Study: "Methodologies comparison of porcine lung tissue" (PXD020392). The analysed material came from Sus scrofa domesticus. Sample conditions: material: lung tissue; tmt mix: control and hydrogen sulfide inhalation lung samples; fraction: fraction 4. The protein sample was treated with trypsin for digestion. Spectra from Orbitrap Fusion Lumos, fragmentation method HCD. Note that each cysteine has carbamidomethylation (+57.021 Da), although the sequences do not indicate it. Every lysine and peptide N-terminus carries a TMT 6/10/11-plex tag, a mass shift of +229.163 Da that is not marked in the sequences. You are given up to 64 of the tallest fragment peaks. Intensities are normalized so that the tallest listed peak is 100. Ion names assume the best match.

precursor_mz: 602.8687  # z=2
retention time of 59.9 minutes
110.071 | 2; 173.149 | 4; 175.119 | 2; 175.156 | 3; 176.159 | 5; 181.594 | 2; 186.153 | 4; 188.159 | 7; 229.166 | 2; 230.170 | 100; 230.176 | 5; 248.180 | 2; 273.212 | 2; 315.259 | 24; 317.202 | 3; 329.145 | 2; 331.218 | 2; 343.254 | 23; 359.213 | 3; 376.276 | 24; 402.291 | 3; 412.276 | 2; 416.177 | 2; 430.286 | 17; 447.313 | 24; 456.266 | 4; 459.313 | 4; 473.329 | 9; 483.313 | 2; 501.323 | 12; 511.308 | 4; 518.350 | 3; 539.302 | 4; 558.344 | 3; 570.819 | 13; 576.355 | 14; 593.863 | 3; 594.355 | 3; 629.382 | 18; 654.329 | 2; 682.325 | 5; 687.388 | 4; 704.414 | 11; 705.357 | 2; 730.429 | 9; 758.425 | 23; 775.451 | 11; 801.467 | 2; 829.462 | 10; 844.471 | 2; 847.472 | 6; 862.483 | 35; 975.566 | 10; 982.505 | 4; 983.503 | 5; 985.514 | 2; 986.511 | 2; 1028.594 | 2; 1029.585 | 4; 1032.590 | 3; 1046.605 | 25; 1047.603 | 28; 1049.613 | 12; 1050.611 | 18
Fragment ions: y1 +K (376.276) | y2 +A (447.313) | y3 +E (576.355) | y4 +Q (704.414) | y5 +A (775.451) | y6 +S (862.483) | b1 +I (343.254) | b2 +S (430.286) | b3 +A (501.323) | b4 +Q (629.382) | b5 +E (758.425) | b6 +A (829.462) | y3-18 (558.344) | y4-17 (687.388) | y6-18 (844.471) | b2-18 (412.276) | b3-18 (483.313) | a1 (315.259) | a2 (402.291) | a3 (473.329) | a5 (730.429) | a6 (801.467) | precursor-18^2+ (593.863) | precursor-17^2+ (594.355) | internal-AQE (329.145) | internal-SAQE (416.177) | cleaved tag (230.170)
Candidate: ISAQEAK
Reliability: almost certain, 99%
Precursor mass error: -0.0 ppm; Share of listed intensity explained: 65%; Cleavages seen: 6 of 6; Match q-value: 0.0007; Order taken from the database: none